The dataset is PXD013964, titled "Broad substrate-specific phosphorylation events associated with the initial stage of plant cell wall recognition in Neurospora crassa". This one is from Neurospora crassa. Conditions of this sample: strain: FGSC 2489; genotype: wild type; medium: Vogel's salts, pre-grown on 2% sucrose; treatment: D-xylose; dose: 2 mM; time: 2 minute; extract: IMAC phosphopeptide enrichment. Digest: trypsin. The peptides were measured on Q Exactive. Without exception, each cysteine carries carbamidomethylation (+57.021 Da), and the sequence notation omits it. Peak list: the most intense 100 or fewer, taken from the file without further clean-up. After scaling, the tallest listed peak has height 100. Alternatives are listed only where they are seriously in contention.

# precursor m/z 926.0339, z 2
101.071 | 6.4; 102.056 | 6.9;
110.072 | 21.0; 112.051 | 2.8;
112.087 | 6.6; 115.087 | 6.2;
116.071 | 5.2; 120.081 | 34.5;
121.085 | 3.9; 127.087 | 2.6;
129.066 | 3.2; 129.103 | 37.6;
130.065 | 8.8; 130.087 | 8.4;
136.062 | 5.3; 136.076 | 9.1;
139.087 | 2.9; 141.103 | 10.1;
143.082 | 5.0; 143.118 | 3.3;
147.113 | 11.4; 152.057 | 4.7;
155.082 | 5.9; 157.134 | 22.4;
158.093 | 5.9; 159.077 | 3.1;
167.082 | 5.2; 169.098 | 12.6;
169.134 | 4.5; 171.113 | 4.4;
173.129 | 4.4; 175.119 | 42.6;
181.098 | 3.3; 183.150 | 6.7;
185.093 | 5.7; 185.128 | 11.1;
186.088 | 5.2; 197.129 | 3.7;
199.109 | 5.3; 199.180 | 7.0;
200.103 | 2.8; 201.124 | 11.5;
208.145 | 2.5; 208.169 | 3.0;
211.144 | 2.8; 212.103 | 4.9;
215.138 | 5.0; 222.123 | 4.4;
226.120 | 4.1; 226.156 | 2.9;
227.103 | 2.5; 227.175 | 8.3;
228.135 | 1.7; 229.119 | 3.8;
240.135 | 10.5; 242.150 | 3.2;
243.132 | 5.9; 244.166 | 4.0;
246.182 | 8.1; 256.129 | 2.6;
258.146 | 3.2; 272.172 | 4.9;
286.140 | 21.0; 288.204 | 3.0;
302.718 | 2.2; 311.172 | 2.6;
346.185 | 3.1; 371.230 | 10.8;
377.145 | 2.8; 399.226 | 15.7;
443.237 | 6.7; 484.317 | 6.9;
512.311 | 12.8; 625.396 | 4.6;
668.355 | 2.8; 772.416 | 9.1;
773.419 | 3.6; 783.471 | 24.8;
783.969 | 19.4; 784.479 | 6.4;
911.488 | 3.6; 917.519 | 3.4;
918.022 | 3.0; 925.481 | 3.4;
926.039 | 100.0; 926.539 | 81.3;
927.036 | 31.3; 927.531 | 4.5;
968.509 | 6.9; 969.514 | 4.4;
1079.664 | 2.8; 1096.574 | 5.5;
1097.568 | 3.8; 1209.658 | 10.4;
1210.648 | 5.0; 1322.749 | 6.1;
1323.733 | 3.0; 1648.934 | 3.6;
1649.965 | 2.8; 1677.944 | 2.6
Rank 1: LGDILILQGRPCQVIR, probability 99%
Modified residues: only the fixed ones
Formula: C81H143N25O22S
Theoretical neutral mass: 1850.0560 Da
Mass error: -1.5 ppm
Share of listed intensity explained: 52%
Backbone bonds with an ion: 8 of 15
Organism: Neurospora crassa
Observed mass: 1850.053 Da
Labelled peaks:
| m/z | ion |
|---|---|
| 175.119 | y1+ |
| 288.204 | y2+ |
| 772.416 | y6+ |
| 783.471 | y13++ |
| 171.113 | b2+ |
| 286.140 | b3+ |
| 399.226 | b4+ |
| 512.311 | b5+ |
| 625.396 | b6+ |
| 1079.664 | b10+ |
| 158.093 | y1-NH3+ |
| 911.488 | y7-NH3+ |
| 968.509 | y8-NH3+ |
| 1096.574 | y9-NH3+ |
| 1209.658 | y10-NH3+ |
| 1322.749 | y11-NH3+ |
| 143.118 | a2+ |
| 258.146 | a3+ |
| 371.230 | a4+ |
| 484.317 | a5+ |
| 917.519 | precursor-NH3++ |
| 926.039 | precursor++ |
| 101.071 | imm. Q |
| 112.087 | imm. R-NH3 |
| 773.419 | y6+ isotope |
| 783.969 | y13++ isotope |
| 918.022 | precursor-NH3++ isotope |
| 926.539 | precursor++ isotope |
| 927.036 | precursor++ 2nd isotope |
| 927.531 | precursor++ 3rd isotope |
| 969.514 | y8-NH3+ isotope |
| 1097.568 | y9-NH3+ isotope |